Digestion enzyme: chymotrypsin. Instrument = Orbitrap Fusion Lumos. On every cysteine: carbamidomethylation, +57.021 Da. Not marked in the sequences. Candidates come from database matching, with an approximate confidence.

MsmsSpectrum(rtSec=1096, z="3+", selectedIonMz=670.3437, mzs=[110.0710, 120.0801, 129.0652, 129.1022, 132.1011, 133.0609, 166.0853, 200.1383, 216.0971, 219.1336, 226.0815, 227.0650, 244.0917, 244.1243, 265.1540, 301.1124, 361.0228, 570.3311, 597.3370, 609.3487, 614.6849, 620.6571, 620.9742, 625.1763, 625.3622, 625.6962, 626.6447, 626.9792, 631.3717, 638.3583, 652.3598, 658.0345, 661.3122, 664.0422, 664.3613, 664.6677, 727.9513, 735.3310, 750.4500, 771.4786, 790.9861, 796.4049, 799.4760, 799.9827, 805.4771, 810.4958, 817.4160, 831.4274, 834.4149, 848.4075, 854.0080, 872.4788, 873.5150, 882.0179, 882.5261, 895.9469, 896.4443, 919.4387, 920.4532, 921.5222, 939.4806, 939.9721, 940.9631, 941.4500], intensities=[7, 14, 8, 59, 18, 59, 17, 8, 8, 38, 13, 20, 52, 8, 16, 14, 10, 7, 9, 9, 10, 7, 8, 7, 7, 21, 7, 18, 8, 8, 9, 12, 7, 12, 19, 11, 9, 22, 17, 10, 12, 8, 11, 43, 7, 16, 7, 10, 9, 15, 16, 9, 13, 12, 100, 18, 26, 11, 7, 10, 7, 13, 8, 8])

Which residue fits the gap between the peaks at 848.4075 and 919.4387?
Spacing 71.0312 -> alanine (A), residue mass 71.0371.

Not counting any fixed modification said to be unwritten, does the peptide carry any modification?
No modifications to list.

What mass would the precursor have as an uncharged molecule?
By the relation M = (m/z − 1.00728) × 3, M is 2008.009 Da.

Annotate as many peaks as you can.
219.13: y2
896.44: y16-18(2+)
735.33: b6
895.95: b16(2+)
132.10: y1
848.41: b7
919.44: b8
664.67: precursor-17(3+)
831.43: b15(2+)
834.41: y8
200.14: b2
940.96: y17(2+)
939.48: b17(2+)

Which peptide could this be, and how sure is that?
KAQYEDIAQKSKAEAESL
ID confidence: very high

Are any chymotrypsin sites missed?
1 left uncut: after Y4.

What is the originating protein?
Keratin, type II cytoskeletal 1 (KRT1, P04264), residues 355 to 372.

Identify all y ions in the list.
y1, y2, y8 and y17.